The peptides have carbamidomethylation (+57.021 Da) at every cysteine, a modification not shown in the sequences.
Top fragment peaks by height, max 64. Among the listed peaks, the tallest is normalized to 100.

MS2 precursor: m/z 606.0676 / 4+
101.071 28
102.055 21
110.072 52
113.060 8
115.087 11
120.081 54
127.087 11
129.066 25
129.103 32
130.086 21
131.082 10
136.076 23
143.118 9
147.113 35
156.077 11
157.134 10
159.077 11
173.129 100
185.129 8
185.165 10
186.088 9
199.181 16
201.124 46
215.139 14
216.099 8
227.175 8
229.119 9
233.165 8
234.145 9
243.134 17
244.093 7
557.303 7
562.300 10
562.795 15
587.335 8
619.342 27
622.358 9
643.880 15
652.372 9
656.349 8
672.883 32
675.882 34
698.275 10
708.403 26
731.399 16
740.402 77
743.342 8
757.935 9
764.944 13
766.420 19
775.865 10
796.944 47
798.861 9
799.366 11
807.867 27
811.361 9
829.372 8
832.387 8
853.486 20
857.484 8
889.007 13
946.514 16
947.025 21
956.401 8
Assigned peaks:
mz,ion
147.113,y1 +K
562.795,y9++
619.342,y10++ +L
675.882,y11++ +I
740.402,y12++ +E
796.944,y13++ +I
853.486,y14++ +L
889.007,y15++ +A
946.514,y16++ +D
129.066,b2 +GA
186.088,b3 +G
829.372,b9
129.103,y1-H2O
130.086,y1-NH3
643.880,y11-CH4SO++
708.403,y12-CH4SO++
731.399,y12-H2O++
764.944,y13-CH4SO++
698.275,b8-H2O
811.361,b9-H2O
101.071,a2
102.055,immonium E
Interpretation: GAGTNEDALIEILTTRTSRQM(+15.99)K - 0.99
Elemental formula: C99H173N31O37S
Error: +3.4 ppm
Species: Homo sapiens

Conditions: Sample source (organism): Homo sapiens. The sample: method: Q Exactive, LC-MS/MS. The proteins were cleaved with trypsin. Dissociation method: HCD.